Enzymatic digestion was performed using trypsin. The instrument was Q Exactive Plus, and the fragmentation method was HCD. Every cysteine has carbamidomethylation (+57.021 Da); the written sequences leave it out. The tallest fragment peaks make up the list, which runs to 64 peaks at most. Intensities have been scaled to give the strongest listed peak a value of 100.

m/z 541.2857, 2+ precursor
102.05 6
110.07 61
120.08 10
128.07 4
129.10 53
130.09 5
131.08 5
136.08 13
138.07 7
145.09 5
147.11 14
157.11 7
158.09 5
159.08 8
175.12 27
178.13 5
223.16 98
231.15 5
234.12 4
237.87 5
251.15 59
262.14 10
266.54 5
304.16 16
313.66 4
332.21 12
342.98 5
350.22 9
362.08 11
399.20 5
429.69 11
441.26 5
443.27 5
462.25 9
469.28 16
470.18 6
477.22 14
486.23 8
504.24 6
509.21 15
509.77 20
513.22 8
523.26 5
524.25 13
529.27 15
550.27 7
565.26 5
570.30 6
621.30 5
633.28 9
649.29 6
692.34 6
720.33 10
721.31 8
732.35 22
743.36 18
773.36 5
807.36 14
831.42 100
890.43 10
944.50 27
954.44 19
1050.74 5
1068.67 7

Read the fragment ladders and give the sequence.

At charge 2+, a precursor m/z of 541.2857 gives a neutral mass of 1080.557 Da.

y series from the C-terminal end, starting value H2O + H+ (19.018):
y1 175.12: +156.10 = R
y2 304.16: +129.04 = E
y4 504.24: +200.08 = a gap consistent with A + E
y5 633.28: +129.04 = E
y6 732.35: +99.07 = V
y7 831.42: +99.07 = V
y8 944.50: +113.08 = L/I
What remains between the final y ion and the whole peptide (MH+)? 137.06 = H

b ions: N-terminus first, starting mass one proton (1.007):
b2 251.15: +250.14 = a gap consistent with H + L/I
b3 350.22: +99.07 = V

These singly charged ions give only part of the sequence: HLVVE[gap 200.08]ER. I and L are not distinguished.

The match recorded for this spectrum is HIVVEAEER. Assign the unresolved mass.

200.08 = AE (calculated 200.080)
Total: 1080.556 Da calculated, 1080.557 Da from the precursor.

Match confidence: firm
Matched peaks: {"E immonium": 102.05, "H immonium": 110.07, "y_1-H2O": 157.11, "y_1-NH3": 158.09, "y_1": 175.12, "a_2": 223.16, "b_2": 251.15, "y_2": 304.16, "b_3-H2O": 332.21, "b_3": 350.22, "y_4-H2O": 486.23, "y_4": 504.24, "y_5": 633.28, "y_6": 732.35, "y_7": 831.42, "y_8": 944.50}
Apparently also in the isolation window: KFDAAVM[Oxidation]ER (2+, m/z 541.77): y_4 550.27, y_6 692.34, y_7 807.36, y_8 954.44